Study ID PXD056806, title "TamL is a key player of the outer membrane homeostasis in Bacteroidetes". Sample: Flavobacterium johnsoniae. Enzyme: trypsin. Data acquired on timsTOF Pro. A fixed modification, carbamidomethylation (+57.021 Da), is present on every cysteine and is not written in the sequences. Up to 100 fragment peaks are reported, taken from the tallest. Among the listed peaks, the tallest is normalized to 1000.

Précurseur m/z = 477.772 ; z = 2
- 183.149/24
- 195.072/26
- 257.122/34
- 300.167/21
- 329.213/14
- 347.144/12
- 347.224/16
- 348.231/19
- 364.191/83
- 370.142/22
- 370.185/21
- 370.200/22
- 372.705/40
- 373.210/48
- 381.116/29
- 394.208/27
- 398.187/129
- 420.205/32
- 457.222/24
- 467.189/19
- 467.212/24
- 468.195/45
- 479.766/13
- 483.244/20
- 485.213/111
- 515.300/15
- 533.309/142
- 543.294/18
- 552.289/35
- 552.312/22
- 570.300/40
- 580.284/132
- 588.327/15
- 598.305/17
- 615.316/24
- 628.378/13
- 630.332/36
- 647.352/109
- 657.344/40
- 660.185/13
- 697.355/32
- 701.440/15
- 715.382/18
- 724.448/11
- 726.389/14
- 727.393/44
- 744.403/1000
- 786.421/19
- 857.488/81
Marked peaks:
533.309 → y4
647.352 → y5 +N
744.403 → y6 +P
372.705 → y6++
857.488 → y7 +I
515.300 → y4-H2O
726.389 → y6-H2O
364.191 → y6-NH3++
183.149 → a2
485.213 → internal PNWS
Peptide call: PIPNWSIK
Certainty: very high
Mods: none
Formula: C46H71N11O11
Theoretical neutral mass: 953.5335 Da
Share of listed intensity explained: 58%
Precursor neutral mass: 953.529 Da
Specificity: one end was not made by the enzyme